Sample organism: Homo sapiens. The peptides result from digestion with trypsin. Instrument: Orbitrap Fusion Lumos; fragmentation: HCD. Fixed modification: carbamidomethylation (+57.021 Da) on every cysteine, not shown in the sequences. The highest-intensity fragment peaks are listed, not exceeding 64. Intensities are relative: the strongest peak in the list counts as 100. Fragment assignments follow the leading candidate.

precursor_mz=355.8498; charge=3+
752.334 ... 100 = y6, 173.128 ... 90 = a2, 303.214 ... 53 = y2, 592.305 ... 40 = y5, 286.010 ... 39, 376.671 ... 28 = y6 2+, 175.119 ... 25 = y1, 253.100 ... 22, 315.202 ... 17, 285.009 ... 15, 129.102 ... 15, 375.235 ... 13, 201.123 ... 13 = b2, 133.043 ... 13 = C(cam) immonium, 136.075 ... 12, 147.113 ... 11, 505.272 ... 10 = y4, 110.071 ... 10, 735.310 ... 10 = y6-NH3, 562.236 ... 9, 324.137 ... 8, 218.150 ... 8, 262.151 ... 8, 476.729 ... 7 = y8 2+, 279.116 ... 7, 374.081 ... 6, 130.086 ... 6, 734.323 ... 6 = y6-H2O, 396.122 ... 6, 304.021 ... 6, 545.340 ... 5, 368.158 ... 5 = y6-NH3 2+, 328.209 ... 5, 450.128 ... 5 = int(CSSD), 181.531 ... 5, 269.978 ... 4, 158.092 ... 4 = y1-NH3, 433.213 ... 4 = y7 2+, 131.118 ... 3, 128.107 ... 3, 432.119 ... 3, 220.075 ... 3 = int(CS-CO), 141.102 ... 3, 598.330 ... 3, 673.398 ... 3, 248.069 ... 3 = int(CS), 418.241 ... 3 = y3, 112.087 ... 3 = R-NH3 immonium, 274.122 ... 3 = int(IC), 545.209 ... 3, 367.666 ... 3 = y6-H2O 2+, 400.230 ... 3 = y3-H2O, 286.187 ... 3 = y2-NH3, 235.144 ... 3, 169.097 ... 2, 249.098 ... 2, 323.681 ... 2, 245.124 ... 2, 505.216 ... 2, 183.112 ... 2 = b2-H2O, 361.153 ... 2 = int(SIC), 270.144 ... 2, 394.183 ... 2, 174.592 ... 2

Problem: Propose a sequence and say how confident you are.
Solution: ISICSSDKR
Confidence: 99%
Close rivals: none in contention
Likely also present: QQHQGILSR/3 at m/z 356.20, with 262.151: y2, 375.235: y3, 394.183: b3, 545.340: y5, 673.398: y6